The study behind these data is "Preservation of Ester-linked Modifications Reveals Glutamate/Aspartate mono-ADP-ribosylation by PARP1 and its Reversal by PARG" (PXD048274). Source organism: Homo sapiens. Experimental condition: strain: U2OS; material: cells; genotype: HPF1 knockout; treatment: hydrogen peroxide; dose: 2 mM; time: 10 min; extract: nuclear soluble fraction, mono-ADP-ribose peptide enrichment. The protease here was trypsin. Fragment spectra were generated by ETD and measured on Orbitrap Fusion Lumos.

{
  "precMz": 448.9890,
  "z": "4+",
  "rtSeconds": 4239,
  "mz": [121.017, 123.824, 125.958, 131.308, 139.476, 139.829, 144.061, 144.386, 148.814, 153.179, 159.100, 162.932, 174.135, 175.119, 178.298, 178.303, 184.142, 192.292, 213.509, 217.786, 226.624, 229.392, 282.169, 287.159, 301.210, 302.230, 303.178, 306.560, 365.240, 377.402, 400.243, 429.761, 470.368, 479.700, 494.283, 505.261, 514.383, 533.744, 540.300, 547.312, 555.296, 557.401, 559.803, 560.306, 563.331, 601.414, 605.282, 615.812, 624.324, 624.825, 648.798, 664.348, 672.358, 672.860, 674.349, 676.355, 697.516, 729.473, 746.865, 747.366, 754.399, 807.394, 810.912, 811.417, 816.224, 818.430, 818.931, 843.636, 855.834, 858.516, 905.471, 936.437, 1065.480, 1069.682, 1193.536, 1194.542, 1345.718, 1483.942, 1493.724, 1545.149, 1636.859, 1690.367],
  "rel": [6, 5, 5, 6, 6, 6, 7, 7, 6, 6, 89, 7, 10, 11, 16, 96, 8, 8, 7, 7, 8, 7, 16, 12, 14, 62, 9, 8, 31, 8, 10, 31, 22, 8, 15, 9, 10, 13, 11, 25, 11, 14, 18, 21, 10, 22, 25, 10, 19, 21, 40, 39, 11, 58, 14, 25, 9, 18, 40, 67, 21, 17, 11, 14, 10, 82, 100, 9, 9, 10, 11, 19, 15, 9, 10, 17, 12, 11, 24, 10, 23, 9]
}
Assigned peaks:
z1: 159.100
c1: 174.135
y1: 175.119
z2: 287.159
c5(2+): 301.210
c2: 302.230
y2: 303.178
c6(2+): 365.240
z3: 400.243
c7(2+): 429.761
c8(2+): 494.283
c4: 514.383
z4: 547.312
c9(2+): 559.803
c9(2+) M+1: 560.306
y4: 563.331
c5: 601.414
c10(2+): 624.324
c10(2+) M+1: 624.825
z5: 676.355
c6: 729.473
z12(2+): 746.865
z12(2+) M+1: 747.366
c12(2+): 754.399
z6: 807.394
z13(2+): 810.912
z13(2+) M+1: 811.417
c13(2+): 818.430
c13(2+) M+1: 818.931
c7: 858.516
z7: 936.437
z8: 1065.480
z9: 1193.536
z9+H: 1194.542
z12+H: 1493.724
Call: RKLVSQEEMEFIQR (0.99)
Modifications: none
Chemical formula: C77H129N23O24S
Calculated monoisotopic mass: 1791.9302 Da
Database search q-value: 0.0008
From protein: Alpha-ketoglutarate dehydrogenase component 4 (KGD4, P82909)
Location: 86-99
Protein's organism: Homo sapiens
Stretches of unproven order: L3-V4